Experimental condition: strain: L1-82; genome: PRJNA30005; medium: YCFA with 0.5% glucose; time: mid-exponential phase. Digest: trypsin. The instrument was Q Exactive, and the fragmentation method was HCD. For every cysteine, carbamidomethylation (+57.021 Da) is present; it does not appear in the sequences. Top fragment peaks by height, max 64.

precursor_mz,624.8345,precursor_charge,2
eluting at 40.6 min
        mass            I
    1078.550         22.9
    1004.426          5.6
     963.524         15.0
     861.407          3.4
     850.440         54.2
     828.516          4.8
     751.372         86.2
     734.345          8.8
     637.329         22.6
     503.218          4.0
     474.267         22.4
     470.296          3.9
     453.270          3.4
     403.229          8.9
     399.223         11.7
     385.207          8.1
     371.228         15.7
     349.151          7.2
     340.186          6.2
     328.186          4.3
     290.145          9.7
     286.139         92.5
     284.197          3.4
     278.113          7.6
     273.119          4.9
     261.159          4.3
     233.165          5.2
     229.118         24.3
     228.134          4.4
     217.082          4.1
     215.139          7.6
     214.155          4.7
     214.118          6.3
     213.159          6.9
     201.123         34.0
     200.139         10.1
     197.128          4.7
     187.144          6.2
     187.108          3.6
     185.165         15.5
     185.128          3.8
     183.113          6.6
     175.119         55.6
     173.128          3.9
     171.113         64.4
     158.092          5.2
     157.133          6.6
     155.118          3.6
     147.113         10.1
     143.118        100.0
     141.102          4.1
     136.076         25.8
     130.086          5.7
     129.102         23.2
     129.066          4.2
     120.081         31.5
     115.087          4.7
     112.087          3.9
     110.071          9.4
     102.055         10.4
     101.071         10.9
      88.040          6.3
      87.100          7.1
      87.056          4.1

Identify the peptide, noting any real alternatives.
GLDLVNYAIDR (confidence 0.99)

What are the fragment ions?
{"a2": 143.118, "b3": 286.139, "y6": 751.372, "b2": 171.113, "y1": 175.119, "y7": 850.440, "int(LD-CO)": 201.123, "immonium Y": 136.076, "int(LD)": 229.118, "y9": 1078.550, "y5": 637.329, "y4": 474.267, "a4": 371.228, "int(LV-CO)": 185.165, "y8": 963.524, "b4": 399.223, "y2": 290.145, "y3": 403.229, "y6-NH3": 734.345, "int(NY)": 278.113, "int(NYA)": 349.151, "int(LV)": 213.159, "int(AI-CO)": 157.133, "int(VN)": 214.118, "immonium D": 88.040, "y1-NH3": 158.092, "y2-NH3": 273.119, "int(DLV)": 328.186, "immonium N": 87.056, "immonium R-NH3": 112.087, "int(AI)": 185.128}

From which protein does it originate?
Glycogen synthase (glgA_2, A0AAQ2UBS0), residues 312 to 322.

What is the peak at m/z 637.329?
The ion observed at m/z 637.329 is y5. It represents the last 5 residues (YAIDR), charge 1+.

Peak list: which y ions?
y1, y2, y3, y4, y5, y6, y7, y8 and y9.

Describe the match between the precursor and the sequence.
Since the calculated m/z is 624.8328, the error works out to +2.8 ppm.